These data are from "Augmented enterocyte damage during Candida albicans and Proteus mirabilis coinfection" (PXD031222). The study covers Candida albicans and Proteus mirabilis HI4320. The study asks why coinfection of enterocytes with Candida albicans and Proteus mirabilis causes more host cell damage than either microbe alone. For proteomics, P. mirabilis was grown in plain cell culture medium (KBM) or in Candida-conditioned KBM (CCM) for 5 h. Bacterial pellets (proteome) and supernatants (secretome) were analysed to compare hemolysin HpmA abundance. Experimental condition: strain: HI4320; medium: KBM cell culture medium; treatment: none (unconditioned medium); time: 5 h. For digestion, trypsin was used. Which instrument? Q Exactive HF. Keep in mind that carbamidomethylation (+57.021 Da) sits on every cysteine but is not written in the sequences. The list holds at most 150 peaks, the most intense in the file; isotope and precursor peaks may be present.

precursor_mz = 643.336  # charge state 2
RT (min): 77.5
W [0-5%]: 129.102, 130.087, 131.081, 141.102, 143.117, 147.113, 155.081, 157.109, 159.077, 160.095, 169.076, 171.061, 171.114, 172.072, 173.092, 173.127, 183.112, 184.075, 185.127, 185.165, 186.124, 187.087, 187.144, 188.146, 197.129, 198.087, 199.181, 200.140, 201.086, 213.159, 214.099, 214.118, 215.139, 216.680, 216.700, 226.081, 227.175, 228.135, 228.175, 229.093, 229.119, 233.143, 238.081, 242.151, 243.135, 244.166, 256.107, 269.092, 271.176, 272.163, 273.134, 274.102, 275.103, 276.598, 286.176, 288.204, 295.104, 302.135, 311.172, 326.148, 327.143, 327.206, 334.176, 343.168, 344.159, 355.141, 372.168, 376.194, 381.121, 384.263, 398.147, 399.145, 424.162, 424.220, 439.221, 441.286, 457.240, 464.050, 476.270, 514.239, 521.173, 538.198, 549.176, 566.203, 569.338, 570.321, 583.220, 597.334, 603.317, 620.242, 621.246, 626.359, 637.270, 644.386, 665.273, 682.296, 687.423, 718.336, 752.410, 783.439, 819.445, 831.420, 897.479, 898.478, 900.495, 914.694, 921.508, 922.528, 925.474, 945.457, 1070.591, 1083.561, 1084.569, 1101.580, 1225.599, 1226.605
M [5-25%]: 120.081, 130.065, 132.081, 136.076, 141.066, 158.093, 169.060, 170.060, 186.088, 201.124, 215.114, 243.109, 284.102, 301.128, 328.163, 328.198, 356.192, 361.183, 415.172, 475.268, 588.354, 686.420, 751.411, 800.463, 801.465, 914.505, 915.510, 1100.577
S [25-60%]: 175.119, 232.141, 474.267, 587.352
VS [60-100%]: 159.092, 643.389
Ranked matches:
1. ANWNNVILEGR 0.99
Modifications: none
Elemental formula: C56H88N18O17
Matched intensity: 52%
Cleavages seen: 9 of 10
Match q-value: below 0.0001
Taxon: Proteus mirabilis
Order not fixed by the main ion series: A1-N2
Peak labels: 175.12: y1, 232.14: y2, 361.18: y3, 474.27: y4, 587.35: y5, 686.42: y6, 800.46: y7, 914.51: y8, 1100.58: y9, 186.09: b2, 372.17: b3, 157.11: y1-H2O, 215.11: y2-NH3, 344.16: y3-NH3, 457.24: y4-NH3, 569.34: y5-H2O, 570.32: y5-NH3, 783.44: y7-NH3, 897.48: y8-NH3, 1083.56: y9-NH3, 169.06: b2-NH3, 355.14: b3-NH3, 682.30: b6-NH3, 158.09: a2, 185.17: internal-VI-CO, 186.12: internal-NV-CO, 199.18: internal-IL-CO, 213.16: internal-VI, 214.12: internal-NV, 215.14: internal-LE-CO, 227.18: internal-IL, 229.09: internal-NN, 243.14: internal-LE, 273.13: internal-NW-CO, 301.13: internal-NW, 328.16: internal-NNV, 415.17: internal-NWN, 514.24: internal-WNNV, 159.09: imm(W), 160.10: imm(W) isotope, 233.14: y2 isotope, 475.27: y4 isotope, 476.27: y4 2nd isotope, 588.35: y5 isotope, 687.42: y6 isotope, 801.47: y7 isotope, 898.48: y8-NH3 isotope, 915.51: y8 isotope, 1084.57: y9-NH3 isotope, 1101.58: y9 isotope